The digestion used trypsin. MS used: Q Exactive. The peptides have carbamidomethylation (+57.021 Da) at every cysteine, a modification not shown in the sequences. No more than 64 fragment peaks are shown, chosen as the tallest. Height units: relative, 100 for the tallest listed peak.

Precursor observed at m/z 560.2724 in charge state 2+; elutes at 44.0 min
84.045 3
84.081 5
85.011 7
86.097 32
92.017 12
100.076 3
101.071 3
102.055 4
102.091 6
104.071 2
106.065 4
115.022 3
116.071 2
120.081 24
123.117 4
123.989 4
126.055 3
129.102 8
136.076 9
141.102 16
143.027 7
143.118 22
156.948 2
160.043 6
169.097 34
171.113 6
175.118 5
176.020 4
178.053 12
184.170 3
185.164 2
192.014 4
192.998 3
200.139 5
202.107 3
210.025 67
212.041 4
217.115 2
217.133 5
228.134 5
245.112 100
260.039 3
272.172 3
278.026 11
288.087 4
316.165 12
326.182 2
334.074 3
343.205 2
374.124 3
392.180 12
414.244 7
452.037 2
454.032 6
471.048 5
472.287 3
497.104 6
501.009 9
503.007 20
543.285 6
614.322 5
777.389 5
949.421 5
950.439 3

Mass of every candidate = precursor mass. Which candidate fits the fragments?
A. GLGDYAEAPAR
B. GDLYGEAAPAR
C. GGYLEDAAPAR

Answer: A
Counting the matched b and y ions gives 9 for A, 4 for B and 3 for C.

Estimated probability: 99%
Annotation: 84.045 is imm(E-H2O); 86.097 is imm(L/I); 102.055 is imm(E); 136.076 is imm(Y); 143.118 is a2; 171.113 is b2; 175.118 is y1; 200.139 is a3; 228.134 is b3; 326.182 is y3-NH3; 343.205 is y3; 414.244 is y4; 543.285 is y5; 614.322 is y6; 777.389 is y7; 949.421 is y9